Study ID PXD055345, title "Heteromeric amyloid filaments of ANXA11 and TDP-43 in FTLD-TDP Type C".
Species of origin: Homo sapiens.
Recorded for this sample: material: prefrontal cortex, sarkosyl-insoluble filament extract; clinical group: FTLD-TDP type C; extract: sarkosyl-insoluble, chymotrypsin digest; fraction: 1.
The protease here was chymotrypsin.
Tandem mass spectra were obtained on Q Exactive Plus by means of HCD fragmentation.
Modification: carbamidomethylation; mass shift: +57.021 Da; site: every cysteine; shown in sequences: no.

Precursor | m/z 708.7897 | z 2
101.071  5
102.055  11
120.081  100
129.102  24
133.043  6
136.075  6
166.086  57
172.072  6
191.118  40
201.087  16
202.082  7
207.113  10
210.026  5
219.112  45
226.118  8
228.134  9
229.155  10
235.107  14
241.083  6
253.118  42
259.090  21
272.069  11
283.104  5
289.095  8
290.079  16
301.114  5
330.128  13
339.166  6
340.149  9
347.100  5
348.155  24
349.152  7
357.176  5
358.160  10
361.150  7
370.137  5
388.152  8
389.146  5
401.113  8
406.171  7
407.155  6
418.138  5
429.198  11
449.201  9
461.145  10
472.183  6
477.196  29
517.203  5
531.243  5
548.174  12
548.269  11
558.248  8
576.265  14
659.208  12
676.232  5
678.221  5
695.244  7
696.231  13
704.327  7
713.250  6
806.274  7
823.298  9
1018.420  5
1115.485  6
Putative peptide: FAEEVQCEGNSF
Estimated confidence: near certain
Chemical formula: C60H85N15O23S
Precursor error: -1.1 ppm
Share of listed intensity explained: 80%
Bonds covered: 7 of 11
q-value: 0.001
Organism: Homo sapiens
Residues whose order the peaks leave open: F1-A2, C7-N10
Ions assigned: 101.071 = imm Q; 102.055 = imm E; 120.081 = imm F; 133.043 = imm C(cam); 166.086 = y1+; 172.072 = int GN; 191.118 = a2+; 201.087 = int AE; 202.082 = int NS; 219.112 = b2+; 228.134 = int VQ; 235.107 = y2-H2O+; 241.083 = int EE-H2O; 253.118 = y2+; 259.090 = int EE; 272.069 = int CE-H2O; 283.104 = int EGN-H2O; 289.095 = int QC; 290.079 = int CE; 301.114 = int EGN; 330.128 = int AEE; 339.166 = int EVQ-H2O; 340.149 = int EEV-H2O; 347.100 = int CEG; 348.155 = b3+; 349.152 = y3-H2O+; 357.176 = int EVQ; 358.160 = int EEV; 406.171 = y4-H2O+; 407.155 = y4-NH3+; 418.138 = int QCE; 429.198 = int AEEV; 449.201 = a4+; 461.145 = int CEGN; 477.196 = b4+; 517.203 = int EVQC; 548.269 = a5+; 576.265 = b5+; 695.244 = y6-H2O+; 696.231 = y6-NH3+; 704.327 = b6+; 713.250 = y6+; 823.298 = y7-H2O+